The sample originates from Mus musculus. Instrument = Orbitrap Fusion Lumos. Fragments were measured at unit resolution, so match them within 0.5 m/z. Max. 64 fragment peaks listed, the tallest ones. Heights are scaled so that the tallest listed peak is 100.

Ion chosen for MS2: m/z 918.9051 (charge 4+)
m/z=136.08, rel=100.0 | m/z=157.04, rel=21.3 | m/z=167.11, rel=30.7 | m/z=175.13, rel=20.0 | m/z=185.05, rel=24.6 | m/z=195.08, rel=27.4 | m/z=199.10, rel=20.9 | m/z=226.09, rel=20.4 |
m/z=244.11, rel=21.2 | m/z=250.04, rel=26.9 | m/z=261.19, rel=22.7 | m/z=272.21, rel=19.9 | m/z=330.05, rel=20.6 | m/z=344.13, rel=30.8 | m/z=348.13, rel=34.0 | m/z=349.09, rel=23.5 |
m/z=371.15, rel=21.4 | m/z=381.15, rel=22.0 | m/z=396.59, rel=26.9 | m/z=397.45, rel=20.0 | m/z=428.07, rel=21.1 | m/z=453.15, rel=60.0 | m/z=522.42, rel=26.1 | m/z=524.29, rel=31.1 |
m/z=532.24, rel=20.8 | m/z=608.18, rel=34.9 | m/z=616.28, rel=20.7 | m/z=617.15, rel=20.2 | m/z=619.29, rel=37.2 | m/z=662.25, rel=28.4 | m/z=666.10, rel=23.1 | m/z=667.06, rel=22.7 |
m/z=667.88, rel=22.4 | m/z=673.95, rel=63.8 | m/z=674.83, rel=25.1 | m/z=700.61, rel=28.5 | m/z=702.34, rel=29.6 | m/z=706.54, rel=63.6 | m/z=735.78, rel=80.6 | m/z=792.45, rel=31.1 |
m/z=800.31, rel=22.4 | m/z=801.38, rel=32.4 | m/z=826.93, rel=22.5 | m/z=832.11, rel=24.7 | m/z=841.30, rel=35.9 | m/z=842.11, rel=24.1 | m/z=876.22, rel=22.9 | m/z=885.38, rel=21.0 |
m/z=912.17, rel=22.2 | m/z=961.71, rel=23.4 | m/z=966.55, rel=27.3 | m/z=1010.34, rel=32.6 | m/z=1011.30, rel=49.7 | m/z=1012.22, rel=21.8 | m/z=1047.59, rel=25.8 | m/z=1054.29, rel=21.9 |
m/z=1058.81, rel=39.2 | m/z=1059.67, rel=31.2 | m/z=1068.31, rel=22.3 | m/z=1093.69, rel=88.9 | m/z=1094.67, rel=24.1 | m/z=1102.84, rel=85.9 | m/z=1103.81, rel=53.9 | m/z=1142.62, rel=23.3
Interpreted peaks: -
Best match: no reliable match